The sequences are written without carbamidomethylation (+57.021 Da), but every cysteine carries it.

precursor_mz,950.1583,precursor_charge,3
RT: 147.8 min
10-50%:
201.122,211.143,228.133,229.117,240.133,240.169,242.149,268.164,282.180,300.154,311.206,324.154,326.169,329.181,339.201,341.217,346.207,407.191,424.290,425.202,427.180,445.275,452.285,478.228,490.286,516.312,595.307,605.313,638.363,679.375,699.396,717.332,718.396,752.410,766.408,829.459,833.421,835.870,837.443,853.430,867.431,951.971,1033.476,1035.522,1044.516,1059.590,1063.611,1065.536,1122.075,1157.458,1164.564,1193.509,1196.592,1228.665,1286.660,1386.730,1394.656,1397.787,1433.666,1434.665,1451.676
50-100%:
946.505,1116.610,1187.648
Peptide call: APAVIWNDPAEETGPIAGILDIDTLEK (confidence 0.99)
PTMs: none; Theoretical neutral mass: 2847.4542 Da; Error: -0.4 ppm; Backbone bonds with an ion: 18 of 26; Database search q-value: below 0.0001; Order not shown by the fragments: A1-A3, P9-A10, E12-T13, P15-I16, T24-K27
Fragment assignments: 201.122 (internal-LD-CO), 211.143 (internal-PI), 229.117 (internal-LD), 240.133 (b3), 242.149 (internal-IAG), 268.164 (internal-PAV), 282.180 (internal-PIA), 311.206 (a4), 339.201 (b4), 424.290 (a5), 427.180 (internal-PAEE), 452.285 (b5), 490.286 (y4), 605.313 (y5), 638.363 (b6), 699.396 (y13^2), 718.396 (y6), 752.410 (b7), 833.421 (y7), 867.431 (b8), 946.505 (y8), 1035.522 (b10), 1059.590 (y9), 1116.610 (y10), 1164.564 (b11), 1187.648 (y11), 1394.656 (b13), 1397.787 (y13), 1433.666 (b14-H2O), 1434.665 (b14-H2O M+1), 1451.676 (b14)

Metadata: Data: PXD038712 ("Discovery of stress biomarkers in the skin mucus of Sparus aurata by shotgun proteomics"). The sample was prepared from Sparus aurata. Sample conditions: material: skin mucus; treatment: hypoxia. Enzymatic digestion was performed using trypsin. Mass spectrometer: Q Exactive.